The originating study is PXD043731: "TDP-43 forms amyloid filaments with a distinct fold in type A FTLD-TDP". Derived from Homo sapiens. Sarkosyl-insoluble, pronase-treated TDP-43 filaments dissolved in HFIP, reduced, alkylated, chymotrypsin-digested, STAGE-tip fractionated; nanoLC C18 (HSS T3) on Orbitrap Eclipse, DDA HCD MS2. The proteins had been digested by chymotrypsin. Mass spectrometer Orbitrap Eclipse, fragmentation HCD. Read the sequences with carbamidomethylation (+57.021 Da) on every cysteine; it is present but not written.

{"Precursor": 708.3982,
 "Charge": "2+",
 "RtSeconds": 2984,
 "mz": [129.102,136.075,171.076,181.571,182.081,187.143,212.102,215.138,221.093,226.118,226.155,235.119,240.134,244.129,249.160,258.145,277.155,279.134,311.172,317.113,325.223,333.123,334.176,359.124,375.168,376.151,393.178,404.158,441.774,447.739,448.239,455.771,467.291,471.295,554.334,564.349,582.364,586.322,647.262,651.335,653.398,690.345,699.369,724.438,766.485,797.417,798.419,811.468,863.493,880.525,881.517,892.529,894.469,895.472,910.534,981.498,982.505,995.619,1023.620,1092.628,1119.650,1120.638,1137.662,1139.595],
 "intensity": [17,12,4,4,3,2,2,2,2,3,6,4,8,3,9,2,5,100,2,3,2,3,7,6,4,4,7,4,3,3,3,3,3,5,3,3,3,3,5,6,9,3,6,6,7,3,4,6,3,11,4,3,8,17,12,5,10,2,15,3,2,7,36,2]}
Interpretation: KEPKVAASVLNPY
Match confidence: 0.99
Modifications: none | Calculated mass: 1414.7820 Da | Mass error: -0.1 ppm | Share of listed intensity explained: 56% | Bonds covered: 9 of 12 | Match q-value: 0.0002 | Protein match: ATP synthase peripheral stalk subunit OSCP, mitochondrial (ATP5PO, P48047) | Species: Homo sapiens | Measured neutral mass: 1414.782 Da
Assigned peaks: 182.081 y1; 279.134 y2; 393.178 y3; 258.145 b2; 582.364 b5; 653.398 b6; 724.438 b7; 811.468 b8; 910.534 b9; 455.771 b9++; 1023.620 b10; 1137.662 b11; 375.168 y3-H2O; 376.151 y3-NH3; 240.134 b2-H2O; 564.349 b5-H2O; 892.529 b9-H2O; 1119.650 b11-H2O; 1120.638 b11-NH3; 995.619 a10; 212.102 int(NP); 226.155 int(PK); 325.223 int(PKV); 136.075 imm. Y